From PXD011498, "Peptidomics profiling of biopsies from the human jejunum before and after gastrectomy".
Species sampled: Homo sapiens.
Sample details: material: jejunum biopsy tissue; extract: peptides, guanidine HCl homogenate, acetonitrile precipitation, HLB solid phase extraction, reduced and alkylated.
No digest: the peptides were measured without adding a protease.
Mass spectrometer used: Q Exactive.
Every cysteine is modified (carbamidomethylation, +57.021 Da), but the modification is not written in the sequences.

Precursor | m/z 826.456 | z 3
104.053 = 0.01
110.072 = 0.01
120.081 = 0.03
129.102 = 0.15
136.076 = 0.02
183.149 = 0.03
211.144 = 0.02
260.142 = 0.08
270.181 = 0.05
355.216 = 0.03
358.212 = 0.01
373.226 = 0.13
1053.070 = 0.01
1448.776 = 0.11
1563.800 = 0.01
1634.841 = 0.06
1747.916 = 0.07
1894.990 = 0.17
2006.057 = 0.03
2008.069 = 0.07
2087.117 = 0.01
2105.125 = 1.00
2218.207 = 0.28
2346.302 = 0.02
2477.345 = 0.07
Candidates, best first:
* MKLPIFIADAFTARAFRGNPAAV, fairly high
Mods: none; Molecular formula: C115H181N31O28S; Bond coverage: 10 of 22; Order not shown by the fragments: A10-P20, A21-V23
Annotated peaks: 1448.776 y14 | 1563.800 y15 | 1634.841 y16 | 1747.916 y17 | 1894.990 y18 | 2008.069 y19 | 2105.125 y20 | 1053.070 y20²⁺ | 2346.302 y22 | 260.142 b2 | 373.226 b3 | 2218.207 b20 | 2087.117 y20-H2O | 355.216 b3-H2O | 2477.345 prec | 183.149 int. LP-CO | 211.144 int. LP | 358.212 int. PIF | 104.053 M immonium | 120.081 F immonium